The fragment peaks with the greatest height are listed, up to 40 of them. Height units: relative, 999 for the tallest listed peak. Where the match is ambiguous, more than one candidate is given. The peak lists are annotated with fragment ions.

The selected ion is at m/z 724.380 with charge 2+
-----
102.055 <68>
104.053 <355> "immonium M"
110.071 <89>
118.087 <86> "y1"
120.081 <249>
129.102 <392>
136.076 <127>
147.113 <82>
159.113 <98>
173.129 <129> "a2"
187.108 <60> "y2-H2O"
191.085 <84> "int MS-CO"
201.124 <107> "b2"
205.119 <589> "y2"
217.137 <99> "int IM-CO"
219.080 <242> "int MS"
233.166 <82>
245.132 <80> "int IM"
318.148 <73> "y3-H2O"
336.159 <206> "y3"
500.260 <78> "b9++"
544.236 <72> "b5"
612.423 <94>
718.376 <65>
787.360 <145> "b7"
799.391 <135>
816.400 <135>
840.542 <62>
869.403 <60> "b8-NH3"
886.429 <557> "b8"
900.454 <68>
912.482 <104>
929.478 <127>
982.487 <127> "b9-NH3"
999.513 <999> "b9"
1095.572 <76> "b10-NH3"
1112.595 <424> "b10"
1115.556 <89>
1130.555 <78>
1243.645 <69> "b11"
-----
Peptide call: SLNNDKDVIIMSV - firm
Modifications: none
Monoisotopic mass: 1446.7388 Da
Intensity explained: 69%
Organism: Methanococcus maripaludis
Observed mass: 1446.745 Da
Cleavage: one end was not made by the enzyme

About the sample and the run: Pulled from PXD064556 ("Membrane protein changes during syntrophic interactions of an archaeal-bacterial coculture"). Organisms in this study: Nitratidesulfovibrio vulgaris str. Hildenborough and Methanococcus maripaludis S2. Experimental condition: treatment: monoculture; material: whole cells; medium: CCMA medium, anaerobic, 37 °C; time: stationary phase. Protease: trypsin. Peptides were fragmented with HCD and the spectra were recorded on Orbitrap Exploris 480.